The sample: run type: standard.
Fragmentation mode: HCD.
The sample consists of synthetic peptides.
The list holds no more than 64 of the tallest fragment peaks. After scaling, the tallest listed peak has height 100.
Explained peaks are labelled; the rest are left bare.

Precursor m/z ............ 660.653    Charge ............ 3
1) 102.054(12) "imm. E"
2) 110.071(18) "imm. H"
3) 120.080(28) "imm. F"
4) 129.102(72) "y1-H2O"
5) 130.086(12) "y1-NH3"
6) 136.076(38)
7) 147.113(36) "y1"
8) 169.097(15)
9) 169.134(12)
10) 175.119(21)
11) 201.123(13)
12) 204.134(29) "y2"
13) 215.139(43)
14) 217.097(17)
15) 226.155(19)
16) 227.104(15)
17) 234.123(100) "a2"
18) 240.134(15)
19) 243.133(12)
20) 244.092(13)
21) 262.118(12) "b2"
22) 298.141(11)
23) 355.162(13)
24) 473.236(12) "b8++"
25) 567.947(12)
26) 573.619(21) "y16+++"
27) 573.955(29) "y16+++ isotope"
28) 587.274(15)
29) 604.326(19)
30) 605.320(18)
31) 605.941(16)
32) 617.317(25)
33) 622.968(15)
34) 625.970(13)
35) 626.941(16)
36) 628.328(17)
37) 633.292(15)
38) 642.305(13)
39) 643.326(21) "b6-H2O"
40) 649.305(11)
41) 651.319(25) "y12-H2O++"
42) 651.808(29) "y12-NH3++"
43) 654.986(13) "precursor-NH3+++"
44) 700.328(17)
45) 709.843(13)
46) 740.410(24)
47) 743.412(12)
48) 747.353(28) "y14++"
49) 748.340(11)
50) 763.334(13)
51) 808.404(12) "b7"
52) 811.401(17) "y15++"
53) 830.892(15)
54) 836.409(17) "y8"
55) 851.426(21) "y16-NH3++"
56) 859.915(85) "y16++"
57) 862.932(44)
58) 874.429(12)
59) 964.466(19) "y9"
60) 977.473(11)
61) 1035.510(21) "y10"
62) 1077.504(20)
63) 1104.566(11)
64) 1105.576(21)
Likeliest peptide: NFPKSSFHAQSESETVGK (0.99)
Chemical formula: C86H130N24O30; Backbone bonds with an ion: 9 of 17; Neutral mass: 1978.937 Da; Residues whose order the peaks leave open: N1-F2, S5-F7, S11-V16